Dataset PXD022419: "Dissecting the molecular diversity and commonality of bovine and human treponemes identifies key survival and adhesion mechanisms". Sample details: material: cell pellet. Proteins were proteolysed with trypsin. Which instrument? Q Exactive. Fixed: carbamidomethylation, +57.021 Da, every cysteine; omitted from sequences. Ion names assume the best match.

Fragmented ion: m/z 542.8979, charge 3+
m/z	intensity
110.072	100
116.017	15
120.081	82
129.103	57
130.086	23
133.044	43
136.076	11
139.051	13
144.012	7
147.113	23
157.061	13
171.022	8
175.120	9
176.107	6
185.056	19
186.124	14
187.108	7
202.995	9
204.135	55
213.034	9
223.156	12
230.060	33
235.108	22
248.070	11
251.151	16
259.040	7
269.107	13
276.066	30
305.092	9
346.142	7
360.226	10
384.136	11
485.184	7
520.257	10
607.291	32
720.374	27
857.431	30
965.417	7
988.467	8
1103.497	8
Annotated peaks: 110.072 imm H, 120.081 imm F, 129.103 y1-H2O, 204.135 y2, 133.044 a1, 607.291 y6, 276.066 b2, 857.431 y8, 720.374 y7, 147.113 y1, 130.086 y1-NH3, 251.151 int. HL, 186.124 y2-H2O, 269.107 int. MH, 223.156 int. HL-CO, 248.070 a2, 384.136 int. DMH, 360.226 y4, 520.257 y5, 305.092 int. SCG, 988.467 y9, 1103.497 y10, 485.184 int. TDMH, 187.108 y2-NH3
First choice: CDFTDMHLSCGVGK - 99%
Formula: C66H103N19O23S3; Calculated monoisotopic mass: 1625.6636 Da; Precursor mass error: +5.1 ppm; Explained intensity: 77%; Backbone bonds with an ion: 10 of 13; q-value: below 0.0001; Observed mass: 1625.672 Da; Stretches of unproven order: C1-D2, F3-T4, G11-V12